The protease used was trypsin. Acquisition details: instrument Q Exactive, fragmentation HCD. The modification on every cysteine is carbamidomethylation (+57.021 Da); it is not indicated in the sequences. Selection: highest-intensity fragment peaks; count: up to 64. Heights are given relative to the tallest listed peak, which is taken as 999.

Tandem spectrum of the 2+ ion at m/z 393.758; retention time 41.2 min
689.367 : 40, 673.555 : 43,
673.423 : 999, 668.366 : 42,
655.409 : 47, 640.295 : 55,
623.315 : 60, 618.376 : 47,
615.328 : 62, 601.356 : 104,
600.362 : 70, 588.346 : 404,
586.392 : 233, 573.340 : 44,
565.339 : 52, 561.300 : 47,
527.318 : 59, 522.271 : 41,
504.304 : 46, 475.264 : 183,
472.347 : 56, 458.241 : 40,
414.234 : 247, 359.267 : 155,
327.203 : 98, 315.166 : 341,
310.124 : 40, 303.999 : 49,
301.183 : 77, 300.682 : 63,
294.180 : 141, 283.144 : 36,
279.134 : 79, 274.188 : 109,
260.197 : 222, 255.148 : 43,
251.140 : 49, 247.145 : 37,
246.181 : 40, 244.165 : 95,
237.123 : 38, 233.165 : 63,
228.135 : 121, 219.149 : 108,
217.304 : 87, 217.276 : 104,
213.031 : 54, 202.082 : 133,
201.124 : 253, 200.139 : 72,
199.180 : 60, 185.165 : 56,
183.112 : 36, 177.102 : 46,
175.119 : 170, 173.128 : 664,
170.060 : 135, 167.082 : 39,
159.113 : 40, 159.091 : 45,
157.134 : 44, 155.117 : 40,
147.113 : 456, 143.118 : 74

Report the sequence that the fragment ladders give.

The precursor ion at m/z 393.758 carries charge 2+, so its neutral mass is 785.501 Da.

The y-ion series, read from the C-terminus, with a start of 19.018 (water plus a proton):
y1 147.113: +128.095 = K
y2 260.197: +113.084 = L/I
y3 359.267: +99.070 = V
y4 472.347: +113.080 = L/I
y5 586.392: +114.045 = N
y6 673.423: +87.031 = S
Beyond the last y ion, up to the whole peptide (MH+): 113.09 = L/I

b series, read from the N-terminus, starting from a proton (1.007):
b2 201.124: +200.117 = a gap that may be L/I + S, or T + V (this step gives no order)
b3 315.166: +114.042 = N
b5 527.318: +212.152 = a gap that may be L/I + V (this step gives no order)
Gap from the last b ion to MH+ - H2O: 241.18 = a gap that may be K + L/I (this step gives no order)

The match is ISNIVIK (calculated mass 785.501 Da). Note that the steps do not separate L from I.

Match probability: 99%
Marked peaks:
y6+: 673.423
a2+: 173.128
y1+: 147.113
b3+: 315.166
b2+: 201.124
int(SNIV): 414.234
y5+: 586.392
y2+: 260.197
y3+: 359.267
int(SN): 202.082
int(NI): 228.135
int(NIV): 327.203
int(NI-CO): 200.139
b5+: 527.318
y4+: 472.347
y6-H2O+: 655.409
b2-H2O+: 183.112